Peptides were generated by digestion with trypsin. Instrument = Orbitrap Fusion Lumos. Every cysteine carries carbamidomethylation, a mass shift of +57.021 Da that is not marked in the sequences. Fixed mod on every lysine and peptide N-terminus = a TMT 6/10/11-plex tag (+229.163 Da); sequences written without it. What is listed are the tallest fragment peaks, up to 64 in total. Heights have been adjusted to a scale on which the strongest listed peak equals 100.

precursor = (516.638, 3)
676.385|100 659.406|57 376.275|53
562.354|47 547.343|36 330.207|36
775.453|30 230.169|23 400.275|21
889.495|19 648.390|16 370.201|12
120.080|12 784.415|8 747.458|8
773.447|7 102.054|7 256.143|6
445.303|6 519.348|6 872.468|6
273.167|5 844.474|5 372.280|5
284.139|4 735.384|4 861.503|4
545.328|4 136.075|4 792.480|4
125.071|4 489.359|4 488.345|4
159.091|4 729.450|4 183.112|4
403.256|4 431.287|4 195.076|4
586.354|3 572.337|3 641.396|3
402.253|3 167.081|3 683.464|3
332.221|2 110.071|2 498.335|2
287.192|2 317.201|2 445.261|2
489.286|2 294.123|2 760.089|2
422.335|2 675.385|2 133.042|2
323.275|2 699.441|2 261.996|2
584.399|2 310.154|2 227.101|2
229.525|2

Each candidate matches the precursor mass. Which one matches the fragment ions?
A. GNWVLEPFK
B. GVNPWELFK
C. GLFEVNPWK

Answer: C (GLFEVNPWK). How many b and y ions match? 2 for A, 2 for B and 11 for C.

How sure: very strong, 99%
What each peak is:
y1: 376.275
y2: 562.354
y3: 659.406
y3^2: 330.207
y4: 773.447
b1: 287.192
b2: 400.275
b3: 547.343
b4: 676.385
b5: 775.453
b6: 889.495
y2-NH3: 545.328
y2-NH3^2: 273.167
y3-H2O: 641.396
b6-NH3: 872.468
a2: 372.280
a3: 519.348
a4: 648.390
a5: 747.458
a6: 861.503
int(PW-CO): 256.143
int(PW): 284.139
Imm-E: 102.054
Imm-F: 120.080
Imm-W: 159.091
intact tag: 230.169